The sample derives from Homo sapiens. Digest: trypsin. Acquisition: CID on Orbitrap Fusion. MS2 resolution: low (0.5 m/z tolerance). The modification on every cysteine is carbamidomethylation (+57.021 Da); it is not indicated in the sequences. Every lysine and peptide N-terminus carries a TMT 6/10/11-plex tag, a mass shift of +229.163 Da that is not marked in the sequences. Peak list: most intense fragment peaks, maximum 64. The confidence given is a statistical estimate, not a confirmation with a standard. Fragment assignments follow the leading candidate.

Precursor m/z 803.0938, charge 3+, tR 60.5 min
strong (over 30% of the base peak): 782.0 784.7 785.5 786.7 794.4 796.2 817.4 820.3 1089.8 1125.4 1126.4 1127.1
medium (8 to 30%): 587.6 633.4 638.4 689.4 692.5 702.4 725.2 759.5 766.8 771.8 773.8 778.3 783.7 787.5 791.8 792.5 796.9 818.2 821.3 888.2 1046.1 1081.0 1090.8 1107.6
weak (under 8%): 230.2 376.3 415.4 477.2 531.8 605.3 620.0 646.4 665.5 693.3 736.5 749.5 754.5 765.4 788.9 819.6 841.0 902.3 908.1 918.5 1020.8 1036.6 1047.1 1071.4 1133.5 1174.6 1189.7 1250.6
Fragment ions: 817.4 is y5; 794.4 is y10^2; 785.5 is y10-H2O^2; 820.3 is b5; 796.2 is b10^2; 702.4 is y8^2 or y4-H2O; 633.4 is y3; 818.2 is y5 13C; 638.4 is y7^2; 1046.1 is y14^2; 821.3 is b5 13C; 888.2 is b12^2; 692.5 is b4; 477.2 is b2; 605.3 is b3; 1174.6 is y6; 902.3 is y12^2; 376.3 is y1
Possible identities:
#1 SCQSQPSQTKPSPCK - confident, 99%
Chemical formula: C92[13C]12H174N25[15N]3O32S2
Precursor error: -0.3 ppm
Matched intensity: 39%
Protein: Caspase recruitment domain-containing protein 6 (CARD6, Q9BX69)
Stretches of unproven order: P6-Q8, P11-S12, P13-C14